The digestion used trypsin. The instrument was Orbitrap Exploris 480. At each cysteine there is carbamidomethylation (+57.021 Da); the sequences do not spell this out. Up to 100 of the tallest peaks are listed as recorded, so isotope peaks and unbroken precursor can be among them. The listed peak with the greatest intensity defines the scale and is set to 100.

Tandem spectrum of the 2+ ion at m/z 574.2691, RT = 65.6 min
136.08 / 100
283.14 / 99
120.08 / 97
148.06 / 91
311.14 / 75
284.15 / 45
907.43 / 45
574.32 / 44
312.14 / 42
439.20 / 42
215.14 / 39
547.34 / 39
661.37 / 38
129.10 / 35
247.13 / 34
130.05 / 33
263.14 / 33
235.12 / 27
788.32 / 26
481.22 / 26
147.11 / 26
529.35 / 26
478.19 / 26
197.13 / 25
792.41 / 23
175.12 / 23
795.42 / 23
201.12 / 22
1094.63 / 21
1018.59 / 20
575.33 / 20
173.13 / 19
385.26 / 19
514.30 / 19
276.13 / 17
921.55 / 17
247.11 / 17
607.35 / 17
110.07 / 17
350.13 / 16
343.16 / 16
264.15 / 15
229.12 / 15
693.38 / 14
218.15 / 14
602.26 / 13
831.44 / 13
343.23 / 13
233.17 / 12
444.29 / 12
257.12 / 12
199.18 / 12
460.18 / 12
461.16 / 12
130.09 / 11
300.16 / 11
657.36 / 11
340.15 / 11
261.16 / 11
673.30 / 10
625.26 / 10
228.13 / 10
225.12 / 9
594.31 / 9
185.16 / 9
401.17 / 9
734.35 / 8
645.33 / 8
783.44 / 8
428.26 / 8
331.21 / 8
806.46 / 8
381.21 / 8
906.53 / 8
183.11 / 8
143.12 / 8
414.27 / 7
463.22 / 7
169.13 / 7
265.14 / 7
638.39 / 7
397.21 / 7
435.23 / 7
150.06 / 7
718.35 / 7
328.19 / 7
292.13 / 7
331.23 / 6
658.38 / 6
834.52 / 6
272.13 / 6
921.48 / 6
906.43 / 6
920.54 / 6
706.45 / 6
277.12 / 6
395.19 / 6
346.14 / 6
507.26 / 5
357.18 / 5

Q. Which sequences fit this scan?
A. YFQYADIVE
Conf.: 99%

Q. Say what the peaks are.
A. 148.06 y1 | 247.13 y2 | 311.14 b2 | 439.20 b3 | 602.26 b4 | 673.30 b5 | 788.32 b6 | 130.05 y1-H2O | 229.12 y2-H2O | 283.14 a2 | 300.16 int(ADI) | 328.19 int(DIV) | 350.13 int(YAD) | 463.22 int(YADI) | 478.19 int(QYAD) | 120.08 immonium F | 136.08 immonium Y | 284.15 a2 isotope

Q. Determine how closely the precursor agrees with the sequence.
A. With a calculated m/z of 574.2689, the error comes to +0.3 ppm.